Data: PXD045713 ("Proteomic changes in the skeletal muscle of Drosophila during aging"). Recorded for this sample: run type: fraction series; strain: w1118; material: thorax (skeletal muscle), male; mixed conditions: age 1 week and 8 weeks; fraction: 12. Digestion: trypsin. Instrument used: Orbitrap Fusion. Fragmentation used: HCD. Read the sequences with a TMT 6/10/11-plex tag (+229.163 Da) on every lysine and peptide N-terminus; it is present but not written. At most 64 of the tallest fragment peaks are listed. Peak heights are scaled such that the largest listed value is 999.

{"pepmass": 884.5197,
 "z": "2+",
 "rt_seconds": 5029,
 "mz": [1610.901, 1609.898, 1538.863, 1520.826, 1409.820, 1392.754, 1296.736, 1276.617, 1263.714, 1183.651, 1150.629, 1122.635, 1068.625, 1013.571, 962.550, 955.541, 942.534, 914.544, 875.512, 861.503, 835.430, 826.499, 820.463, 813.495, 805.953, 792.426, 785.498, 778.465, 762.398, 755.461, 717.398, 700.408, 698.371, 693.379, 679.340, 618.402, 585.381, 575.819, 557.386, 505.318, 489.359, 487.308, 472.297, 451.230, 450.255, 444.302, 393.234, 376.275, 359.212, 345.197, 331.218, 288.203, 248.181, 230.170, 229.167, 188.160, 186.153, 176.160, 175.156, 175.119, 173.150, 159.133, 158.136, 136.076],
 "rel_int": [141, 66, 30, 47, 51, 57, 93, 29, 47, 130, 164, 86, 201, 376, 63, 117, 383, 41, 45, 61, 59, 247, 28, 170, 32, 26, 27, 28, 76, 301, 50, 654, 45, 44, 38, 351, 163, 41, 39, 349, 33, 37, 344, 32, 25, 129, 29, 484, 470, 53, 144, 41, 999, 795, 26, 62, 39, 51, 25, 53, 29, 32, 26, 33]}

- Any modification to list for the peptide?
  No.

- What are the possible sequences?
  #1 EIIDLEAHLEK - firm

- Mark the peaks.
  376.275 [y1], 505.318 [y2], 618.402 [y3], 755.461 [y4], 826.499 [y5], 955.541 [y6], 1068.625 [y7], 1183.651 [y8], 1296.736 [y9], 1409.820 [y10], 359.212 [b1], 472.297 [b2], 585.381 [b3], 700.408 [b4], 813.495 [b5], 942.534 [b6], 1013.571 [b7], 1150.629 [b8], 575.819 [b8++], 1263.714 [b9], 1392.754 [b10], 487.308 [y2-H2O], 331.218 [a1], 444.302 [a2], 557.386 [a3], 785.498 [a5], 914.544 [a6], 1122.635 [a8], 875.512 [p-H2O++], 451.230 [LEAH internal], 230.170 [intact tag]

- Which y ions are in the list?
  y1, y2, y3, y4, y5, y6, y7, y8, y9 and y10.

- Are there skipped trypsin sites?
  Zero.

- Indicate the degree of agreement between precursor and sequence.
  The calculated value is m/z 884.5165, and the resulting error is +3.6 ppm.